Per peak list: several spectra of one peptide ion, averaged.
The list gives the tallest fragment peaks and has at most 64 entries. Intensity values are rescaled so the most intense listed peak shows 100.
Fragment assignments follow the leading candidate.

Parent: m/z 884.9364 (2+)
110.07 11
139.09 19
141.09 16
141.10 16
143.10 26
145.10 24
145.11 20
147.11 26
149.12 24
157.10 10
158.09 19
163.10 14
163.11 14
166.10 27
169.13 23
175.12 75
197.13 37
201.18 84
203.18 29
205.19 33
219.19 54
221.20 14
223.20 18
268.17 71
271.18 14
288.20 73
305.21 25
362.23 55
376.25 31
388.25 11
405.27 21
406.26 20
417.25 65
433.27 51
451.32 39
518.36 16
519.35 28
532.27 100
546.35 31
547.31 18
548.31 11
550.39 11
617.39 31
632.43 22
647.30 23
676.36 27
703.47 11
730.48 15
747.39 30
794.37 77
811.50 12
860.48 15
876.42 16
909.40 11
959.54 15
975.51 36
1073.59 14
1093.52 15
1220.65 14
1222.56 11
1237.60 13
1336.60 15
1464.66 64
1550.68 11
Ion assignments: y1 +R (175.12) | y2 +L (288.20) | y3 +E (417.25) | y4 +D (532.27) | y5 +N[+0.9840] (647.30) | y6 +F (794.37) | y7 +D (909.40) | y9 +AI (1093.52) | y10 +E (1222.56) | y11 +N (1336.60) | b1 +[+304.2054]-G (362.23) | b2 +A (433.27) | b4 +NE (676.36) | b5 +A (747.39) | b6 +I (860.48) | b7 +D (975.51) | b9 +FN[+0.9840] (1237.60) | y1-NH3 (158.09) | y2-NH3 (271.18) | a2 (405.27) | precursor-NH3^2 (876.42) | whole tag (305.21)
Likeliest peptide: [+304.2054]-GANEAIDFN[+0.9840]DELR, 99%
Modified residues: an iTRAQ 8-plex tag on the N-terminus and deamidation on N9
Elemental formula: C68[13C]7H117N20[15N]O28
Backbone bonds with an ion: 12 of 12
Protein: Lysine--tRNA ligase, heat inducible (lysU, P0A8N5)
Species: Escherichia coli
Order taken from the database: none

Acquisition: Sampled organism(s): Escherichia coli. Ion dissociation was performed by HCD.